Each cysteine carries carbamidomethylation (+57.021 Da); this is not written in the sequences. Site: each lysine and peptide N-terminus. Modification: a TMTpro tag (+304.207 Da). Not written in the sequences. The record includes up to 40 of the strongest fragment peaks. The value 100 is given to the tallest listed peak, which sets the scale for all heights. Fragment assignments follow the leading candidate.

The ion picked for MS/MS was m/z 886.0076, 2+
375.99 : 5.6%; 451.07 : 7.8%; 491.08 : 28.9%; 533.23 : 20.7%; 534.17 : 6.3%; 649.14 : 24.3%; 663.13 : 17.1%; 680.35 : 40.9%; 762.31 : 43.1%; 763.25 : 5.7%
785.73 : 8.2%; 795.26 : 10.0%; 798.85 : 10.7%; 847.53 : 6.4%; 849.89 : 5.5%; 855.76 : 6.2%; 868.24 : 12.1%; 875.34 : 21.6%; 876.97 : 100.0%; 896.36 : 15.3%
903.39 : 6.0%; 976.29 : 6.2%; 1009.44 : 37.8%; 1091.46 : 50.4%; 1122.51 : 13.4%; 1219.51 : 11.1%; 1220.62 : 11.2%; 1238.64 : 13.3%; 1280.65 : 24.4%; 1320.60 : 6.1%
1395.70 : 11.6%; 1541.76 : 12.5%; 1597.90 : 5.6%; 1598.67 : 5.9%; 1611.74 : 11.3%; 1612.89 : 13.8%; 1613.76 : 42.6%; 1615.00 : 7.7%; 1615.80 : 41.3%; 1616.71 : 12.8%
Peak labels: 375.99 (b1); 451.07 (y1); 491.08 (b2); 649.14 (b4); 680.35 (y3); 762.31 (b5); 763.25 (b5 iso1); 795.26 (y4); 847.53 (a6); 875.34 (b6); 876.97 (precursor-H2O++); 896.36 (y5); 976.29 (b7); 1009.44 (y6); 1091.46 (b8); 1122.51 (y7); 1219.51 (b9); 1280.65 (y9); 1320.60 (b10); 1395.70 (y10)
Rank 1: ADSAILTDQTK
Estimated confidence: confident
Modified residues: only the fixed ones | Elemental formula: C64[13C]14H133N15[15N]4O26 | Theoretical neutral mass: 1770.0020 Da | Share of listed intensity explained: 63% | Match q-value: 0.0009 | Precursor neutral mass: 1770.001 Da | Residues the ladder does not order: S3-A4

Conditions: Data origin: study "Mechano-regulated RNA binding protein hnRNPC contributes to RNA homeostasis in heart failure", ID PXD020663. Sample species: Homo sapiens. Digested with trypsin. The measurements used Orbitrap Fusion Lumos as the mass spectrometer and CID for fragmentation. Low-resolution MS/MS; allow 0.5 m/z on fragment masses.